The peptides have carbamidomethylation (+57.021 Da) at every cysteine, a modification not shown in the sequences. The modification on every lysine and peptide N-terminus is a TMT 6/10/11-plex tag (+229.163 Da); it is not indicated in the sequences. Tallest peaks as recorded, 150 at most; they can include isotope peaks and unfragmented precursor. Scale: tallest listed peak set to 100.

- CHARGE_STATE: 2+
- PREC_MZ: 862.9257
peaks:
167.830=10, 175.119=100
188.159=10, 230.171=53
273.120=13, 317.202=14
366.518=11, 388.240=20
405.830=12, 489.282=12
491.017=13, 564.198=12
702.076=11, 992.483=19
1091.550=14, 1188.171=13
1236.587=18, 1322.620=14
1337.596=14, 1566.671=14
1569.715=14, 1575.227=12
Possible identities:
#1 SATSNNSTVACIDR	0.99
PTMs: only the fixed ones | Monoisotopic mass: 1723.8362 Da | Share of listed intensity explained: 65% | Precursor neutral mass: 1723.837 Da | Termini: one end was not made by the enzyme
Labelled peaks: 175.119: y1 +R, 1337.596: y12, 317.202: b1 +S, 388.240: b2 +A, 489.282: b3 +T, 992.483: b8, 1091.550: b9 +V, 1322.620: b11 +AC, 273.120: y2-NH3, 230.171: whole tag

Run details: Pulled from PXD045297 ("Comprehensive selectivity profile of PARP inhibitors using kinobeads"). The sample is from Homo sapiens. The sample: material: lysate mix of HEK293, K-562, HepG2 cells and placenta; method: kinobeads pull-down, TMT labelled. Protease for the digest: trypsin.